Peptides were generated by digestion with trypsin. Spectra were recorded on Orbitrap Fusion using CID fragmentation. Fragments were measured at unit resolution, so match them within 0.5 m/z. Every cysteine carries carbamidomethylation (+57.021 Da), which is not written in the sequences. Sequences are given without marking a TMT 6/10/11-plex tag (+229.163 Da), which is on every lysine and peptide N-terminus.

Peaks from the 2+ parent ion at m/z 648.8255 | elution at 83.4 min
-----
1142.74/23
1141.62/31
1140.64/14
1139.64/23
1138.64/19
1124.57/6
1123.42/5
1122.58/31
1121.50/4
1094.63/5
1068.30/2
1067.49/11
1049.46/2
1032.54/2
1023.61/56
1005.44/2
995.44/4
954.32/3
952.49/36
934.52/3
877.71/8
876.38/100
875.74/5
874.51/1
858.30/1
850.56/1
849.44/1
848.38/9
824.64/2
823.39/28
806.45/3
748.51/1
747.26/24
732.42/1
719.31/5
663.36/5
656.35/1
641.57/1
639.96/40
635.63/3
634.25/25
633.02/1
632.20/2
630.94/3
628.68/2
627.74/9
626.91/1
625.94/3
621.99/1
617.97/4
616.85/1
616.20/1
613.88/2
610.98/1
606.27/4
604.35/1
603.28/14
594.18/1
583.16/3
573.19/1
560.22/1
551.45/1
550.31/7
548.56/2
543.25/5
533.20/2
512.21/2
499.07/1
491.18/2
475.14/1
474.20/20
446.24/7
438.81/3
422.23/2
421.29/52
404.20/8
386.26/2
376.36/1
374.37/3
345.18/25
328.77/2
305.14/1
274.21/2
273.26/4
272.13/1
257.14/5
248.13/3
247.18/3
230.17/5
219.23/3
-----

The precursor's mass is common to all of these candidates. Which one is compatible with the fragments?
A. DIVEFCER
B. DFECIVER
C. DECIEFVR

DECIEFVR, listed as C.

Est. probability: 99%
Peaks accounted for: 421.29 y3, 550.31 y4, 663.36 y5, 823.39 y6, 952.49 y7, 345.18 b1, 474.20 b2, 634.25 b3, 747.26 b4, 876.38 b5, 1023.61 b6, 1122.58 b7, 257.14 y2-NH3, 404.20 y3-NH3, 533.20 y4-NH3, 806.45 y6-NH3, 934.52 y7-H2O, 1005.44 b6-H2O, 446.24 a2, 606.27 a3, 719.31 a4, 848.38 a5, 995.44 a6, 639.96 parent-H2O 2+, 422.23 y3 iso1, 475.14 b2 iso1, 551.45 y4 iso1, 1123.42 b7 iso1